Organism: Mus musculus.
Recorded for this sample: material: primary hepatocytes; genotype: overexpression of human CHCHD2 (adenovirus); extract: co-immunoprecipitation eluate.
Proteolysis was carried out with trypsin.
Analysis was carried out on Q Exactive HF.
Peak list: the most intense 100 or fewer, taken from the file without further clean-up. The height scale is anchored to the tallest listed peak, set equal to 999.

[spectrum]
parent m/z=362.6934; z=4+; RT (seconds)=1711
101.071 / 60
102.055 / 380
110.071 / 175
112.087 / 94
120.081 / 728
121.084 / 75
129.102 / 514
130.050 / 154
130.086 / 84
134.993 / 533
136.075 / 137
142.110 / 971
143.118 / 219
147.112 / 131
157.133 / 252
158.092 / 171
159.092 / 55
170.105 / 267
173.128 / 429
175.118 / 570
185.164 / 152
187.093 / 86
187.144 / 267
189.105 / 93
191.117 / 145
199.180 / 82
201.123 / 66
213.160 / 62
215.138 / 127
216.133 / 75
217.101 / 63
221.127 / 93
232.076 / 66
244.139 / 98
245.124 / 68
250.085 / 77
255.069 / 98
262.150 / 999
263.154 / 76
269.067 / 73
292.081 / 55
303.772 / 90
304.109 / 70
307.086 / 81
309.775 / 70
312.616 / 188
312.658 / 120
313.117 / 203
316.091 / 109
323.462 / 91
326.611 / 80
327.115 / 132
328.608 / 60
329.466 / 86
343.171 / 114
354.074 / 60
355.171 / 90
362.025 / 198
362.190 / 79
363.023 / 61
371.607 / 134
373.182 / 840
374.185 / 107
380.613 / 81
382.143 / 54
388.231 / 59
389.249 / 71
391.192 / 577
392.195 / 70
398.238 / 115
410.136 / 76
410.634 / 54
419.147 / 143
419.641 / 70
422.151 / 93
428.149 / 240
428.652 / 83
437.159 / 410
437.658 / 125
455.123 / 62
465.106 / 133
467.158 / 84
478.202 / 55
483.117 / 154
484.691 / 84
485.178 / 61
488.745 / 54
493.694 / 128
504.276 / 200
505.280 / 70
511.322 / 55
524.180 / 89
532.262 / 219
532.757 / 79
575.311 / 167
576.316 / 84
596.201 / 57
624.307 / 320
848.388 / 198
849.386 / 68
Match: AISISKDDEWKR - probable
Modified residues: none
Calculated mass: 1446.7467 Da
Precursor mass error: -1.5 ppm
Explained intensity: 13%
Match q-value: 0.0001
Protein match: Cytochrome P450 3A11 (Cyp3a11, Q64459)
Organism: Mus musculus
Neutral mass: 1446.744 Da
Order taken from the database: A1-I4, D8-K11
Peak annotations: 175.118 is y1+ | 245.124 is y5+++ | 848.388 is y6+ | 488.745 is y7++ | 532.262 is y8++ | 158.092 is y1-NH3+ | 157.133 is a2+ | 102.055 is immonium E | 112.087 is immonium R-NH3 | 159.092 is immonium W | 849.386 is y6+ M+1